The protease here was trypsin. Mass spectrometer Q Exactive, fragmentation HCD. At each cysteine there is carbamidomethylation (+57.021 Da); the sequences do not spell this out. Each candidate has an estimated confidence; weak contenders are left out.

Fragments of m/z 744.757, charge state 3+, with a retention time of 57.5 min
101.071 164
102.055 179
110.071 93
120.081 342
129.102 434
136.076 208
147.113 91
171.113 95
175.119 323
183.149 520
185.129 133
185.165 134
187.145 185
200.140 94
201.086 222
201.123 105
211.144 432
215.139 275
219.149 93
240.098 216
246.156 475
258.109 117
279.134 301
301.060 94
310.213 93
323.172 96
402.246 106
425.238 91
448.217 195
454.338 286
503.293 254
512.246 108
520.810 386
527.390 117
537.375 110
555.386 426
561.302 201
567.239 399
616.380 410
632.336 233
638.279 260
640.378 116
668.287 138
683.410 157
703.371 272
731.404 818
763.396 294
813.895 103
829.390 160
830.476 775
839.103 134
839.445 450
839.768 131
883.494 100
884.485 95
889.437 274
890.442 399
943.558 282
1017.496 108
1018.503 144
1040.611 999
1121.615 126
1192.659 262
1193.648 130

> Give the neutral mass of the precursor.
Result 2231.249 Da; calc: (m/z − 1.00728) × 3.

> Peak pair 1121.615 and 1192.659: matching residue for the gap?
The residue matching the gap of 71.044 is alanine (A), residue mass 71.037.

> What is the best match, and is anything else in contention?
KILVTPPQEDAPLVDITNIR
Confidence: near certain, 99%

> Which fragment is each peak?
175.12 y1, 402.25 y3, 503.29 y4, 616.38 y5, 731.40 y6, 830.48 y7, 943.56 y8, 1040.61 y9, 520.81 y9^2, 839.45 y15^2, 454.34 b4, 555.39 b5, 1121.62 b10, 1192.66 b11, 537.38 b5-18, 527.39 a5, 310.21 internal-PLV, 323.17 internal-PPQ, 425.24 internal-PLVD, 567.24 internal-PPQED, 638.28 internal-PPQEDA, 101.07 Imm-Q, 102.06 Imm-E